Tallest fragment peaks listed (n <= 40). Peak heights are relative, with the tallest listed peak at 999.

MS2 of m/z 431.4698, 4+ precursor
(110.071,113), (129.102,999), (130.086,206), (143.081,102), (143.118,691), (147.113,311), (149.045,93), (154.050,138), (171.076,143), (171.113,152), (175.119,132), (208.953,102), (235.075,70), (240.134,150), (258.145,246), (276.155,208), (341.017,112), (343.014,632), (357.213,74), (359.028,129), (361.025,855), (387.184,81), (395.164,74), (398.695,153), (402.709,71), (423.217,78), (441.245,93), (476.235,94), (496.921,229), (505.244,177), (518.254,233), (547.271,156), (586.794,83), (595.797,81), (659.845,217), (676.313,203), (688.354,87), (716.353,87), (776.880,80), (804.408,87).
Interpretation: AVSM[+15.9949]KEEKKEAAEEK
Chance of being right: 99%
Other candidates: none
Modified residues: oxidation on M4
Elemental formula: C71H123N19O28S
Precursor error: -0.3 ppm
Bonds covered: 9 of 14
Protein match: Neurofilament medium polypeptide (NEFM, P07197)
Neutral mass: 1721.850 Da
Order taken from the database: A1-V2, M4-K5, E6-K8, A12-E13
Ion assignments:
  129.102 y1-H2O
  130.086 y1-NH3
  143.081 int AA
  143.118 a2
  147.113 y1
  171.113 b2
  235.075 int SM[+15.9949]
  240.134 b3-H2O
  258.145 b3
  276.155 y2
  387.184 y3-H2O
  402.709 y7 2+
  476.235 y4
  518.254 y13 3+
  547.271 y5
  586.794 y10-H2O 2+
  595.797 y10 2+
  676.313 y6
  776.880 y13 2+
  804.408 y7

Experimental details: The sample comes from Homo sapiens. Conditions of this sample: clinical group: histologically normal; time: adult; material: frontal cortex; extract: basic reversed-phase peptide fractionation; method: basic reversed-phase fractionation, LTQ Orbitrap Elite; fraction: 04. The peptide ions were fragmented by HCD.